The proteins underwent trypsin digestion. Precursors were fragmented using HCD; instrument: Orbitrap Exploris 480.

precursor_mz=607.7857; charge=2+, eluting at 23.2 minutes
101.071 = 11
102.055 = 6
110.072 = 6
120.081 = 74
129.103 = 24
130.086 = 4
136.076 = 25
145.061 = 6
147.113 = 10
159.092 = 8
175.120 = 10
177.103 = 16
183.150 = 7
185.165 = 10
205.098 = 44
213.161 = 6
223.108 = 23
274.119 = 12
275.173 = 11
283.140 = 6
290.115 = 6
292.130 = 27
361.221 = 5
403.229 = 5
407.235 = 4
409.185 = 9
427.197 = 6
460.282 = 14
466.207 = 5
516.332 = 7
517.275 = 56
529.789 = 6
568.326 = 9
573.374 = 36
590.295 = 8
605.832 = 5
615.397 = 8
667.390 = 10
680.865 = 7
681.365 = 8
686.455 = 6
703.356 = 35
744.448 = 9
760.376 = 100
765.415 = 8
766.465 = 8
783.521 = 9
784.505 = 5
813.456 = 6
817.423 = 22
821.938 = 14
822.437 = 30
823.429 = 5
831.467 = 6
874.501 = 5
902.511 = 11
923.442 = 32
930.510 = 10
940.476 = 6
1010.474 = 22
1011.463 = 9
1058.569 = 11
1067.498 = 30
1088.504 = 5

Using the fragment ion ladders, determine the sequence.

The uncharged mass of the precursor at m/z 607.7857 (2+) is 1213.557 Da.

y ions, from the C-terminus, starting at water plus a proton (19.018):
y1 147.113: +128.095 = K
y ion 275.173: +128.060 = a gap, perhaps Q, or A + G
y ion 403.229: +128.056 = Q
y ion 517.275: +114.046 = a mass that would fit N, or G + G
y ion 703.356: +186.081 = W
y ion 760.376: +57.020 = G
y ion 923.442: +163.066 = Y
y ion 1010.474: +87.032 = S
y ion 1067.498: +57.024 = G
From: last y ion; to: whole peptide (MH+); difference: 147.07 = F

b ions read from the N-terminal end; the starting point is a proton (1.007):
b2 205.098: +204.091 = a gap, perhaps F + G
b3 292.130: +87.032 = S

Sequence with mass gaps: FGSYGW[114.046]Q[128.060]K.

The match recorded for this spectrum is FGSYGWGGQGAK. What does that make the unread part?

GG accounts for the 114.046 gap (calc. 114.043).
GA accounts for the 128.060 gap (calc. 128.059).
The peptide's calculated mass is 1213.552 Da.

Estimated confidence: high
Marked peaks:
m/z 101.07: Q immonium
m/z 120.08: F immonium
m/z 129.10: y1-H2O
m/z 130.09: y1-NH3
m/z 136.08: Y immonium
m/z 145.06: int GS
m/z 147.11: y1
m/z 159.09: W immonium
m/z 177.10: a2
m/z 205.10: b2
m/z 274.12: b3-H2O
m/z 275.17: y3
m/z 292.13: b3
m/z 403.23: y4
m/z 517.28: y6
m/z 703.36: y7
m/z 760.38: y8
m/z 923.44: y9
m/z 1010.47: y10
m/z 1067.50: y11